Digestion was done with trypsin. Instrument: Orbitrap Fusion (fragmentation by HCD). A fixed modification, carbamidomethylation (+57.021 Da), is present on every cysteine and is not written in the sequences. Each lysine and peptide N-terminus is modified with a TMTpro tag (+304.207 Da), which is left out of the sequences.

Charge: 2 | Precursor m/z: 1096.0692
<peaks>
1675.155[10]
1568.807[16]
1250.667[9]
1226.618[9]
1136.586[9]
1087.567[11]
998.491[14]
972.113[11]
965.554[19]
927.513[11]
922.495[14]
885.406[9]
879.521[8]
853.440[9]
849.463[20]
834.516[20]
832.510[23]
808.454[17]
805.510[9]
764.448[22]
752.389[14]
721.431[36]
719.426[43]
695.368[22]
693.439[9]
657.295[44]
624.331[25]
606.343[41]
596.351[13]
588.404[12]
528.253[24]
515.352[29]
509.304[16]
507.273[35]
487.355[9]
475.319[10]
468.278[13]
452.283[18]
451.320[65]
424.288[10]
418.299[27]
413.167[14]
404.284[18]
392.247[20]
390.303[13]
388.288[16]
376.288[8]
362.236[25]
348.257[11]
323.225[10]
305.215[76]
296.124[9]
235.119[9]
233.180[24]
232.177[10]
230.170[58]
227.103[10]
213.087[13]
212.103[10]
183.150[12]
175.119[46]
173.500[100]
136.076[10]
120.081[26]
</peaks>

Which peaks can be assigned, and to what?
y(1) (175.119), y(4) (528.253), y(5) (657.295), y(7) (885.406), y(8) (998.491), b(1) (362.236), b(2) (509.304), b(3) (624.331), b(4) (752.389), b(5) (853.440), imm(F) (120.081), intact tag (305.215)

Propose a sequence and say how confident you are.
GFDQTINLILDESHER
Conf.: 0.99

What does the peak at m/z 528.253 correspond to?
m/z: 528.253 | Ion: y(4) | Description: the last 4 residues (SHER), charge 1+